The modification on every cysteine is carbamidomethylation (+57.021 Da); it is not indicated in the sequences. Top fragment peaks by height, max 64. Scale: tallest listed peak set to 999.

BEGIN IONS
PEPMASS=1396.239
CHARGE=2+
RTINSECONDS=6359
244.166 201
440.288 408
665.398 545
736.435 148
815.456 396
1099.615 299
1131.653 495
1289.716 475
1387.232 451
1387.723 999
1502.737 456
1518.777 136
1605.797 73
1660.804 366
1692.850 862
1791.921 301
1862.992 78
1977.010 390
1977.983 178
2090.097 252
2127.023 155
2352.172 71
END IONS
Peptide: STINTGKLNAVSSGGDSAPVQAAGPAPVPK (0.90)
Calculated monoisotopic mass: 2790.4512 Da; Share of listed intensity explained: 96%; Bonds covered: 14 of 29; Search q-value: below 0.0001; From protein: Ribonucleoside-diphosphate reductase (nrdA, Q88NM8); Precursor neutral mass: 2790.463 Da; Order taken from the database: S1-K7, S17-A18, P19-A22, G24-A26, P27-V28, P29-K30
Interpreted peaks: y2 at 244.166, y4 at 440.288, y7 at 665.398, y8 at 736.435, y12 at 1131.653, y14 at 1289.716, y17 at 1518.777, y18 at 1605.797, y19 at 1692.850, y20 at 1791.921, y21 at 1862.992, y22 at 1977.010, y23 at 2090.097, b8 at 815.456, b11 at 1099.615, b15 at 1387.723, b16 at 1502.737, b18 at 1660.804, b26 at 2352.172, precursor-18^2+ at 1387.232

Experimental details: The sample was sourced from Pseudomonas putida KT2440. The sample: strain: PaW85 (KT2440 isogenic); material: whole cells; genotype: wild type; medium: M9 glucose + casamino acids; time: mid-log phase. Peptides were generated by digestion with trypsin. Which instrument? LTQ Orbitrap XL.